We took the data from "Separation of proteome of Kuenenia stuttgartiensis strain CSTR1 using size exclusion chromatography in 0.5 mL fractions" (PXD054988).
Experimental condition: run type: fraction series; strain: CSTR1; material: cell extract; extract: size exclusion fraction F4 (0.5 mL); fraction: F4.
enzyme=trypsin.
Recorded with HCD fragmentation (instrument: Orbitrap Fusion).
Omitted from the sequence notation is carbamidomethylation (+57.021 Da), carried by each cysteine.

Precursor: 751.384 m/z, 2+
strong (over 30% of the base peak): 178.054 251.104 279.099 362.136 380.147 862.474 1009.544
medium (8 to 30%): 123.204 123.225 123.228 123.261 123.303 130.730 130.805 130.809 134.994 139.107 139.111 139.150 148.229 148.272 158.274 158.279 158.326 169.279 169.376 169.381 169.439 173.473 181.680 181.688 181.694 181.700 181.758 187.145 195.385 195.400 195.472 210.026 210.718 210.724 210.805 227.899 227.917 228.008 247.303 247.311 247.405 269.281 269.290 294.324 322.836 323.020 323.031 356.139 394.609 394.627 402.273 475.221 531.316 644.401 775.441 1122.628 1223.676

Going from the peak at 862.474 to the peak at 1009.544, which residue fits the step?
The peaks are 147.070 apart, matching phenylalanine (F) with residue mass 147.068.

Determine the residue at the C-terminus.
Lysine [K].

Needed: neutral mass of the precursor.
1500.753 Da; that is (m/z − 1.00728) times 2.

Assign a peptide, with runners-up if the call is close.
1. DYTIFSMIEGVVK: secure

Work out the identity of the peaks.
{"402.273": "y4", "531.316": "y5", "644.401": "y6", "775.441": "y7", "862.474": "y8", "1009.544": "y9", "1122.628": "y10", "1223.676": "y11", "279.099": "b2", "380.147": "b3", "362.136": "b3-H2O", "475.221": "b4-H2O", "251.104": "a2"}

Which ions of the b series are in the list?
b2 and b3.